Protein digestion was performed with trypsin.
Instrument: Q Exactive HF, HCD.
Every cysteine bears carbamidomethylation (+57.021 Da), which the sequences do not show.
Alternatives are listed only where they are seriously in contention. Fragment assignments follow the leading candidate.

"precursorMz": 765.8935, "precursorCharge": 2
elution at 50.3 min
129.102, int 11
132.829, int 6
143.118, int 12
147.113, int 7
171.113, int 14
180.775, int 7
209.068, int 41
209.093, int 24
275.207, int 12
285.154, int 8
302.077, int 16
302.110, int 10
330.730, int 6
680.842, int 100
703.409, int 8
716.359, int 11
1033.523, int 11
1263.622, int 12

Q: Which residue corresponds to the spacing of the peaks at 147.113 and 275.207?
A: A residue mass of 128.095, that of lysine (K), matches the observed gap of 128.094.

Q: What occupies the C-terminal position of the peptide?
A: K (lysine).

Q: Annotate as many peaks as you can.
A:
147.113 → y1 +K
275.207 → y2 +K
703.409 → y5 +EWI
1033.523 → y8 +NTD
1263.622 → y10 +TE
680.842 → y11(2+) +P
716.359 → y12(2+) +A
171.113 → b2 +VA
129.102 → y1-H2O
143.118 → a2

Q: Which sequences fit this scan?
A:
  VAPTENTDEWIKK (prob. 0.99)

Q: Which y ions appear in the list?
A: y1, y2, y5, y8, y10, y11 and y12.